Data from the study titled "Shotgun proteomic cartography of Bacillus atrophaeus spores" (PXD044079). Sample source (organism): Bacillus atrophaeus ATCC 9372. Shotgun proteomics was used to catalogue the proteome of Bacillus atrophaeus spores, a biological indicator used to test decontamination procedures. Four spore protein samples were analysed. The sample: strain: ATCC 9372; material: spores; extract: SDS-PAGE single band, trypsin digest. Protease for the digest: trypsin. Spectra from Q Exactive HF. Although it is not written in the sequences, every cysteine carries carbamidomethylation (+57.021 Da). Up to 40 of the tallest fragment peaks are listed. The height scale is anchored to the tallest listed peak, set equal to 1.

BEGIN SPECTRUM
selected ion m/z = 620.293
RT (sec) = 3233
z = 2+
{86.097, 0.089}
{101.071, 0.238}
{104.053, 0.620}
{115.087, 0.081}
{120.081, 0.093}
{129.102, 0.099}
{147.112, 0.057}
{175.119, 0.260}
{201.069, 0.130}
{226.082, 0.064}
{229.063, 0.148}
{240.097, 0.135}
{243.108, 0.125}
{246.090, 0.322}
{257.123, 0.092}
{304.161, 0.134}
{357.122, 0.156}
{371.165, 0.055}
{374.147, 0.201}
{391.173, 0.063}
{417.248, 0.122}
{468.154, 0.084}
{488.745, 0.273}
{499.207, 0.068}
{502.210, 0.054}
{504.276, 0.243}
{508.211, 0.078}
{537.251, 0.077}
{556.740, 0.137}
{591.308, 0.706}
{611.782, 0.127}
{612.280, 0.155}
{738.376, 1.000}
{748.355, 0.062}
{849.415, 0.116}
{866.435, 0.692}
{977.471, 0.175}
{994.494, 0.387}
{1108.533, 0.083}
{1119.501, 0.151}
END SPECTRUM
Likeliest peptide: MNQQFSSLER
Probability correct: 99%
Modified residues: none | Elemental formula: C51H82N16O18S | Theoretical neutral mass: 1238.5714 Da | Bond coverage: 9 of 9 | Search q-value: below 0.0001 | Residues the ladder does not order: none
Marked peaks:
86.097: imm(L/I)
101.071: imm(Q)
104.053: imm(M)
120.081: imm(F)
175.119: y1
229.063: b2-NH3
243.108: internal NQ
246.090: b2
257.123: internal QQ
304.161: y2
357.122: b3-NH3
371.165: internal NQQ
374.147: b3
417.248: y3
488.745: y8-H2O(2+)
502.210: b4
504.276: y4
591.308: y5
611.782: precursor-NH3(2+)
612.280: precursor-NH3(2+) isotope
738.376: y6
849.415: y7-NH3
866.435: y7
977.471: y8-NH3
994.494: y8
1108.533: y9